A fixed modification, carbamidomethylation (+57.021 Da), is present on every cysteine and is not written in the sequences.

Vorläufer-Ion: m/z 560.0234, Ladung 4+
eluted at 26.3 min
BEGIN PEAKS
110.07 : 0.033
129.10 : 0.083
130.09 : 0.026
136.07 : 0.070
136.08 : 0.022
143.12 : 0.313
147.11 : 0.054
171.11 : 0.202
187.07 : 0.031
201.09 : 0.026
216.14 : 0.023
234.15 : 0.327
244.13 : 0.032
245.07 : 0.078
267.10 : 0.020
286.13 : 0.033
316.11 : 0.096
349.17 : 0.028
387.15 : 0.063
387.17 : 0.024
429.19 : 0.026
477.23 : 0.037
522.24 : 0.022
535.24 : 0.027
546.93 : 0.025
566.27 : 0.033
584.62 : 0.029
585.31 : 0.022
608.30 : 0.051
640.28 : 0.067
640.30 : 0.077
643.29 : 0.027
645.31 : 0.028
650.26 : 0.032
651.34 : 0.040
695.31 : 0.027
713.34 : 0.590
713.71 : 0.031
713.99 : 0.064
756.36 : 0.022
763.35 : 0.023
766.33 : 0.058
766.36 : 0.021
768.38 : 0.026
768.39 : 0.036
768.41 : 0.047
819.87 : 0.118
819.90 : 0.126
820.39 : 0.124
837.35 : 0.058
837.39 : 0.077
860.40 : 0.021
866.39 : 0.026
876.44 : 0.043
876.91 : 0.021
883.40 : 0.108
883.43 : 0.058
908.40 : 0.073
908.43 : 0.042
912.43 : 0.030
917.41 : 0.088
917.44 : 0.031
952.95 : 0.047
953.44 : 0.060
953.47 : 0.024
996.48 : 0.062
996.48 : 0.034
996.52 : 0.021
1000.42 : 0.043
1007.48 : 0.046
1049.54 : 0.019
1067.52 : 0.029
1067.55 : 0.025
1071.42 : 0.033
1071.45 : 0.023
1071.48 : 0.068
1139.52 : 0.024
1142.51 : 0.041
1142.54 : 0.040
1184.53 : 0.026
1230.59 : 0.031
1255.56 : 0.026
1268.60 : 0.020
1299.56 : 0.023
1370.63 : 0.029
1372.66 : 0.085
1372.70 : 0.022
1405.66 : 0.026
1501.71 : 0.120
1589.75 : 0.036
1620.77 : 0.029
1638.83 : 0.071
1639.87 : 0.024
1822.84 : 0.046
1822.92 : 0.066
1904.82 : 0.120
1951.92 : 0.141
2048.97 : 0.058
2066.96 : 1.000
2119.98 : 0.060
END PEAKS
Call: VADEAIHEAAYALDKYQDSK (99%)
Modifications: none | Elemental formula: C98H149N25O35 | Calculated mass: 2236.0648 Da | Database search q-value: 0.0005 | Neutral mass: 2236.064 Da
Peak annotations: {"immonium H": 110.07, "y1-H2O": 129.10, "y1-NH3": 130.09, "immonium Y": 136.07, "a2": 143.12, "y1": 147.11, "b2": 171.11, "internal EA": 201.09, "y2-H2O": 216.14, "y2": 234.15, "internal DK": 244.13, "internal ADE": 316.11, "y3": 349.17, "internal DEAI": 429.19, "y4": 477.23, "y14(3+)": 546.93, "y15(3+)": 584.62, "y16(3+)": 608.30, "y5": 640.30, "y19(3+)": 713.34, "y6": 768.39, "y14(2+)": 819.90, "y7-NH3": 866.39, "y15(2+)": 876.44, "y7": 883.40, "y8": 996.48, "b10": 1007.48, "y9-H2O": 1049.54, "y9": 1067.55, "y10": 1230.59, "y12": 1372.66, "y13": 1501.71, "y14-H2O": 1620.77, "y16": 1822.92, "y17": 1951.92, "y18-H2O": 2048.97, "y18": 2066.96, "y19-H2O": 2119.98}

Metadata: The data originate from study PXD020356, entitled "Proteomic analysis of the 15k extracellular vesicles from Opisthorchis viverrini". Organism(s): Opisthorchis viverrini. Conditions of this sample: material: extracellular vesicles pelleting at 15,000 g (microvesicles); extract: EV cargo (luminal) proteins. enzyme=trypsin. MS used: TripleTOF 6600.